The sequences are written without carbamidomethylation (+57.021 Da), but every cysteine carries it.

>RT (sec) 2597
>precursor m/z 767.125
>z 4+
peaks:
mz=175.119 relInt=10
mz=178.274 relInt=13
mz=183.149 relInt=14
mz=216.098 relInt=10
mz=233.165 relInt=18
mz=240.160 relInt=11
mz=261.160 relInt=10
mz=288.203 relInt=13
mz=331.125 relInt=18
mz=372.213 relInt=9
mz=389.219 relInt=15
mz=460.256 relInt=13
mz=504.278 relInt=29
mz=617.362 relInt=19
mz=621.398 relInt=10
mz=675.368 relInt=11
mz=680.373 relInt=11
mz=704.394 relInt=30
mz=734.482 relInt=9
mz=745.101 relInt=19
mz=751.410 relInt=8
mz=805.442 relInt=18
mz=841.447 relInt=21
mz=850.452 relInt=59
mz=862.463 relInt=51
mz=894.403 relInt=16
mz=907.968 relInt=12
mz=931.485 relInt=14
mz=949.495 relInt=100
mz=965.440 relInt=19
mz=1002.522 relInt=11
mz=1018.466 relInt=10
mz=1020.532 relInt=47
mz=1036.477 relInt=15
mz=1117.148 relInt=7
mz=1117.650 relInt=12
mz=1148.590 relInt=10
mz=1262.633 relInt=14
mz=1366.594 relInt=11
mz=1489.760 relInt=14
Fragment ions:
175.12 → y1
216.10 → int. SQ
233.17 → a2
261.16 → b2
288.20 → y2
331.13 → int. SQD
389.22 → b3
460.26 → b4
504.28 → y4
617.36 → y5
704.39 → y6
805.44 → y7
841.45 → y17-H2O++
850.45 → y17++
862.46 → y8
894.40 → b8
907.97 → y18++
931.49 → y9-H2O
949.50 → y9
965.44 → b9
1002.52 → y10-H2O
1018.47 → b10-H2O
1020.53 → y10
1036.48 → b10
1148.59 → y11
1262.63 → y12
1366.59 → b13
1489.76 → y15
Interpretation: LFQASTMDAASQDPIGGLNQASGTSLSEIR [very strong]
Mods: none
Calculated monoisotopic mass: 3064.4771 Da
Intensity explained: 82%
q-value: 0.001
Protein: Minichromosome maintenance protein 5 (MCM5, P29496)
Measured neutral mass: 3064.471 Da
Residues the ladder does not order: L1-F2, S5-D8, S11-Q12, P14-I15, G16-L18, S27-E28

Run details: organism=Saccharomyces cerevisiae. Conditions of this sample: run type: fraction series; material: purified MCM2-7 double hexamer-Sld3/Sld7 protein complex; treatment: BS3 crosslinking; dose: 5 mM BS3; extract: tryptic peptides, size exclusion enriched crosslinked peptides; fraction: SEC fraction 6. Proteins were proteolysed with trypsin. The peptides were measured on Orbitrap Fusion Lumos.